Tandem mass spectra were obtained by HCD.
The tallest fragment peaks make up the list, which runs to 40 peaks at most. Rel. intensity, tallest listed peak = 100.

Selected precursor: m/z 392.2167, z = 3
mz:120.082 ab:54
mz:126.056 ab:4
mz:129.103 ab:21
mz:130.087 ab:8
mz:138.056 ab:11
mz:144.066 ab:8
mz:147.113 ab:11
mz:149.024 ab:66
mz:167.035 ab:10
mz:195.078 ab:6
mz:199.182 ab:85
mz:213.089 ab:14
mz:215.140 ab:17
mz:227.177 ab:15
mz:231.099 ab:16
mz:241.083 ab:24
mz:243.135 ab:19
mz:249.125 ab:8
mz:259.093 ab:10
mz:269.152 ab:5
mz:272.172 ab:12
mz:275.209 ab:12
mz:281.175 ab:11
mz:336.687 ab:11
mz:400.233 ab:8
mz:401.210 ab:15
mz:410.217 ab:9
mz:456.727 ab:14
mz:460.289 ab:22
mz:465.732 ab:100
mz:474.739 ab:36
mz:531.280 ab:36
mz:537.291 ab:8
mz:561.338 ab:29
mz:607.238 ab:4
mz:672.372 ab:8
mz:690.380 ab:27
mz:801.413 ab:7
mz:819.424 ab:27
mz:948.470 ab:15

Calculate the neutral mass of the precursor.
1173.628 Da, which is the difference m/z − 1.00728 multiplied by 3.

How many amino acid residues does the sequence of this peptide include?
10 residues long.

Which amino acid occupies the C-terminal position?
K = lysine.

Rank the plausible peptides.
LIEEETGQKK
Assignment confidence: 0.99

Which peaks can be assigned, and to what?
129.103,y1-H2O
130.087,y1-NH3
147.113,y1
199.182,a2
213.089,internal ET-H2O
215.140,internal IE-CO
227.177,b2
231.099,internal ET
241.083,internal EE-H2O
243.135,internal IE
259.093,internal EE
275.209,y2
281.175,y5++
336.687,y6-H2O++
401.210,y7-H2O++
410.217,y7++
460.289,y4
465.732,y8-H2O++
474.739,y8++
531.280,y9++
561.338,y5
672.372,y6-H2O
690.380,y6
801.413,y7-H2O
819.424,y7
948.470,y8

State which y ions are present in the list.
y1, y2, y4, y5, y6, y7, y8 and y9.